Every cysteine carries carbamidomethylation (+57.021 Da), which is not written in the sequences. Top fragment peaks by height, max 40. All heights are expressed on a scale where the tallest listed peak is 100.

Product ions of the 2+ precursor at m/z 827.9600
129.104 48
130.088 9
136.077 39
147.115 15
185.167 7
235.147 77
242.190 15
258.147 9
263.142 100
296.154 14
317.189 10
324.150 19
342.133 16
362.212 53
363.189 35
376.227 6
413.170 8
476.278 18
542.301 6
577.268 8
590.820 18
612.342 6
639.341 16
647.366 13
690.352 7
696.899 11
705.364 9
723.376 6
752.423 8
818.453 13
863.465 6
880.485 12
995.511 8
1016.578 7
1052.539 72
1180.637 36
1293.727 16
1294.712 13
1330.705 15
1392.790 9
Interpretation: YVVLKGDQLYISEK
Confidence: near certain, 99%
Molecular formula: C77H123N17O23; Calculated mass: 1653.8978 Da; Mass error: +4.6 ppm; Explained intensity: 80%; Backbone bonds with an ion: 11 of 13; Protein match: Pleckstrin homology domain-containing family O member 1 (PLEKHO1, Q53GL0); Residues: 45-58; Organism: Homo sapiens
Fragment assignments:
129.104 48 y1-18
130.088 9 y1-17
136.077 39 imm(Y)
147.115 15 y1
185.167 7 n/a
235.147 77 a2
242.190 15 internal-LK
258.147 9 y2-18
263.142 100 b2
296.154 14 n/a
317.189 10 n/a
324.150 19 n/a
342.133 16 n/a
362.212 53 b3
363.189 35 y3
376.227 6 n/a
413.170 8 n/a
476.278 18 y4
542.301 6 n/a
577.268 8 n/a
590.820 18 y10(2+)
612.342 6 n/a
639.341 16 y5
647.366 13 y11(2+)
690.352 7 n/a
696.899 11 y12(2+)
705.364 9 n/a
723.376 6 n/a
752.423 8 y6
818.453 13 n/a
863.465 6 y7-17
880.485 12 y7
995.511 8 y8
1016.578 7 b9
1052.539 72 y9
1180.637 36 y10
1293.727 16 y11
1294.712 13 n/a
1330.705 15 n/a
1392.790 9 y12

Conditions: Source species: Homo sapiens. The protein sample was treated with trypsin for digestion. Fragmentation = HCD.